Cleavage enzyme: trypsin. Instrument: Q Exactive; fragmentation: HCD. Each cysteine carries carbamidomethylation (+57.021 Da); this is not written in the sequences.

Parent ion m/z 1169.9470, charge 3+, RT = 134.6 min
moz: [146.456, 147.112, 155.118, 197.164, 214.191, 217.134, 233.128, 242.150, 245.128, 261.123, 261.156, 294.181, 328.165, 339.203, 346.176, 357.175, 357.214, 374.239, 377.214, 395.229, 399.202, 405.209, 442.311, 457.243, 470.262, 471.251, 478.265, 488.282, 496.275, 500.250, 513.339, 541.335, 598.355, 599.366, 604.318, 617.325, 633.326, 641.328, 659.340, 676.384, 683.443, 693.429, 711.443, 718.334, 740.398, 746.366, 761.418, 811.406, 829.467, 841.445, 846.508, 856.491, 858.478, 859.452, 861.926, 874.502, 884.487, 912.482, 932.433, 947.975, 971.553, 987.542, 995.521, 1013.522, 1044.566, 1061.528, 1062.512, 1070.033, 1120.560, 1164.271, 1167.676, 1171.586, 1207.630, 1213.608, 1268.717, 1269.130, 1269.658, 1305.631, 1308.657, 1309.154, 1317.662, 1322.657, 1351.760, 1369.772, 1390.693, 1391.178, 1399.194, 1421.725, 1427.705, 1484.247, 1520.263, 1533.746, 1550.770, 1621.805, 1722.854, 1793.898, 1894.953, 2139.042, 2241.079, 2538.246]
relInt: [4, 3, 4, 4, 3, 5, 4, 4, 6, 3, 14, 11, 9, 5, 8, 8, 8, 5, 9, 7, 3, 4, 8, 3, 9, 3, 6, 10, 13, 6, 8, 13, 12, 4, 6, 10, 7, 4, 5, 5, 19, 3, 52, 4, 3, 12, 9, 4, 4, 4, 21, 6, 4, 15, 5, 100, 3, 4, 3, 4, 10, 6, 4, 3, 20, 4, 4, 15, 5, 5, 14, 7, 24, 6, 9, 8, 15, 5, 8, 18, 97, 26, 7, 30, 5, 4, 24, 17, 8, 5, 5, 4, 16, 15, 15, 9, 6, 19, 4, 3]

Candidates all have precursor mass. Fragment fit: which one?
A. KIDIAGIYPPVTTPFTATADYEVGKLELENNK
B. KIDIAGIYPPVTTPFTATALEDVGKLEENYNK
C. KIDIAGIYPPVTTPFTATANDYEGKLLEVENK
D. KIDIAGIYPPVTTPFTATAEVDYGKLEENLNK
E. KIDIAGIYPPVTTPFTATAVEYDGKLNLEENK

D
b and y ions matched: 31 for A, 28 for B, 26 for C, 37 for D and 31 for E.

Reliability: near certain
Fragment matches: y1 (147.11); y2 (261.16); y3 (374.24); y4 (488.28); y5 (617.33); y6 (746.37); y7 (859.45); y8 (987.54); y9 (1044.57); y10 (1207.63); y10++ (604.32); y11 (1322.66); y12 (1421.73); y13 (1550.77); y14 (1621.81); y14++ (811.41); y15 (1722.85); y15++ (861.93); y16 (1793.90); y17 (1894.95); y17++ (947.98); y19 (2139.04); y19++ (1070.03); y20++ (1120.56); y23++ (1269.13); y24++ (1317.66); y25++ (1399.19); y27++ (1484.25); b3 (357.21); b5 (541.34); b6 (598.36); b7 (711.44); b8 (874.50); b9 (971.55); b11 (1167.68); b12 (1268.72); b13 (1369.77); y4-NH3 (471.25); y7-H2O (841.45); y11-NH3 (1305.63); y13-NH3 (1533.75); y19-NH3++ (1061.53); y24-H2O++ (1308.66); y24-NH3++ (1309.15); y25-NH3++ (1390.69); b3-H2O (339.20); b7-H2O (693.43); b8-H2O (856.49); b13-H2O (1351.76); b13-H2O++ (676.38); b17-H2O++ (884.49); a2 (214.19); a5 (513.34); a7 (683.44); a8 (846.51); prec-NH3+++ (1164.27); int(PF-CO) (217.13); int(YP-CO) (233.13); int(IAG) (242.15); int(PF) (245.13); int(YP) (261.12); int(PPV) (294.18); int(TPF-H2O) (328.17); int(TPF) (346.18); int(ENL) (357.18); int(PPVT) (395.23); int(YPPV) (457.24); int(PPVTT) (496.28)